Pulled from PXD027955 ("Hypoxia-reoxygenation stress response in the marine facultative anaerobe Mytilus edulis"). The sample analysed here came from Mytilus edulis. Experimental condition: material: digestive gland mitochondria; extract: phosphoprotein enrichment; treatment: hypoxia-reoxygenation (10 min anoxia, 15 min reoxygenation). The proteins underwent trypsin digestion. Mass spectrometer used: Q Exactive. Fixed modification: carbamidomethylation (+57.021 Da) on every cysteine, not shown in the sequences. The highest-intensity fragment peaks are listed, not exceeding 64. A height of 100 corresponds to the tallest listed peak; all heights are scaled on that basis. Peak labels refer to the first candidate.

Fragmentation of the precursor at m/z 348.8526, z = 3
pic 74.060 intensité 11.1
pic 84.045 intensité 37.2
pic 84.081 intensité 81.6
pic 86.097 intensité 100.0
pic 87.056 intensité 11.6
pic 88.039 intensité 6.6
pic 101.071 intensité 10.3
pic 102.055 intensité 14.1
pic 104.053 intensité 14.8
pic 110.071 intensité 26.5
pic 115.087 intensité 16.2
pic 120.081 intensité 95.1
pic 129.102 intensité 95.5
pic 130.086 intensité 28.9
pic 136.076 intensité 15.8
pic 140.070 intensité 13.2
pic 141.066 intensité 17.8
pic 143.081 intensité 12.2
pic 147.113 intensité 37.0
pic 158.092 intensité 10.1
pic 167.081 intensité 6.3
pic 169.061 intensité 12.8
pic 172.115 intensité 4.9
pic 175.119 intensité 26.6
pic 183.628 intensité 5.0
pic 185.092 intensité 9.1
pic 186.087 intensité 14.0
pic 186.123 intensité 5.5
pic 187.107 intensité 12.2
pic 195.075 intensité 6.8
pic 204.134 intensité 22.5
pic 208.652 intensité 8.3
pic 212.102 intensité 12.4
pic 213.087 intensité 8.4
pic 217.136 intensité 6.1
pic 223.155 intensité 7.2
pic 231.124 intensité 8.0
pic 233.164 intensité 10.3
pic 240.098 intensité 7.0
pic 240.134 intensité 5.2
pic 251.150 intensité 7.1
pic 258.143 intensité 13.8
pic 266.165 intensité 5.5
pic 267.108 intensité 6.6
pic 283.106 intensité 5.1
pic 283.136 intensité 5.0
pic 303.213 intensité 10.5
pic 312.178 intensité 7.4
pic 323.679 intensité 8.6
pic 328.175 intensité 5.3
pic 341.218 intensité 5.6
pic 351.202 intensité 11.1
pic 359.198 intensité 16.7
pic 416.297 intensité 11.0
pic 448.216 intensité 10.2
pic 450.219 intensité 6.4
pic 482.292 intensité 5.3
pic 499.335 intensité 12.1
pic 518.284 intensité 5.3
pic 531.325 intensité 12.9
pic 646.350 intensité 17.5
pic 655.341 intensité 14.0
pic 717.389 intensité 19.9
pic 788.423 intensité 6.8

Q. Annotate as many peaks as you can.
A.
  175.12 y1 +R
  303.21 y2 +K
  416.30 y3 +I
  208.65 y3++
  531.33 y4 +D
  266.17 y4++
  646.35 y5 +D
  323.68 y5++
  717.39 y6 +A
  359.20 y6++
  788.42 y7 +A
  186.09 b2 +AN
  169.06 b2-NH3
  240.10 b3-NH3
  158.09 a2
  84.08 imm(K-NH3)
  86.10 imm(L/I)
  87.06 imm(N)
  88.04 imm(D)

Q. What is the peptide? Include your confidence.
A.
#1 ANAAADDIKR - confident, 99%

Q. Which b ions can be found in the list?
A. b2.

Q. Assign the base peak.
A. The peak at m/z 86.097 comes from imm(L/I), that is, the immonium ion of leucine or isoleucine.